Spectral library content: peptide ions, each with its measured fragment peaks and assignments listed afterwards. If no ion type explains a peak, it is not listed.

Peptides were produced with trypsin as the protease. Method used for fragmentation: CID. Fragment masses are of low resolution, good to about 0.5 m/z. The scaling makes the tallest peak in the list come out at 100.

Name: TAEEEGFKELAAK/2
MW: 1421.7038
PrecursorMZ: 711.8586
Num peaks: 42
218.1 4 y2
289.2 6 y3
302.2 7 b3
402.3 18 y4
403.4 2 y4 M+1
413.2 3 b4-H2O
431.1 4 b4
497.1 13 y9^2
513.2 8 y5-H2O
560.1 5 b5
561.5 38 y10^2
617.0 47 b6
626.1 100 y11^2
659.4 17 y6
660.4 5 y6 M+1
661.6 18 y12^2
702.7 62 precursor-H2O^2
746.3 6 b7-H2O
747.3 3 b7-H2O M+1
764.3 15 b7
806.5 10 y7
846.4 3 y8-NH3
863.4 53 y8
864.6 19 y8 M+1
892.3 3 b8
893.4 2 b8 M+1
974.5 5 y9-H2O
992.4 25 y9
1003.3 12 b9-H2O
1021.3 27 b9
1022.5 10 b9 M+1
1103.5 4 y10-H2O
1121.5 21 y10
1122.5 8 y10 M+1
1134.6 14 b10
1135.5 6 b10 M+1
1187.6 3 b11-H2O
1205.4 25 b11
1206.5 9 b11 M+1
1250.5 9 y11
1276.4 21 b12
1277.5 13 b12 M+1
Probability: 99%

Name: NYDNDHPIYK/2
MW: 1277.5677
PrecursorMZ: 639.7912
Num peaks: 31
250.1 25 a2
261.1 9 b2-NH3
278.0 14 b2
376.2 6 b3-NH3
393.3 8 b3
423.2 5 y3
501.4 38 y8^2
520.3 95 y4
521.3 20 y4 M+1
583.0 54 y9^2
630.6 71 precursor-H2O^2
657.5 30 y5
658.4 6 y5 M+1
731.3 13 a6
742.3 8 b6-NH3
743.3 3 b6-NH3 M+1
759.2 62 b6
760.3 19 b6 M+1
772.4 15 y6
856.4 4 b7
886.5 36 y7
887.5 16 y7 M+1
952.4 5 b8-NH3
969.4 27 b8
970.3 6 b8 M+1
983.5 7 y8-H2O
1001.5 100 y8
1002.5 40 y8 M+1
1115.5 6 b9-NH3
1132.5 29 b9
1133.4 12 b9 M+1
Probability: 99%

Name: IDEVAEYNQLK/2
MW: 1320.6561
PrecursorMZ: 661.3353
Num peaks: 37
229.1 8 b2
260.2 2 y2
358.1 16 b3
359.1 2 b3 M+1
371.3 2 y3-NH3
388.3 3 y3
429.2 11 a4
439.2 3 b4-H2O
457.2 20 b4
458.2 2 b4 M+1
502.3 17 y4
503.4 3 y4 M+1
510.2 3 b5-H2O
528.3 10 b5
529.4 1 b5 M+1
547.3 8 y9^2
629.4 4 a6
639.2 9 b6-H2O
640.0 2 b6-H2O M+1
652.5 11 precursor-H2O^2
665.3 3 y5
794.4 47 y6
795.4 8 y6 M+1
820.4 11 b7
821.4 2 b7 M+1
865.5 100 y7
866.5 20 y7 M+1
934.5 2 b8
964.5 21 y8
965.5 4 y8 M+1
1062.5 5 b9
1093.6 11 y9
1094.6 4 y9 M+1
1158.6 2 b10-NH3
1175.5 10 b10
1176.6 2 b10 M+1
1208.6 3 y10
Probability: 99%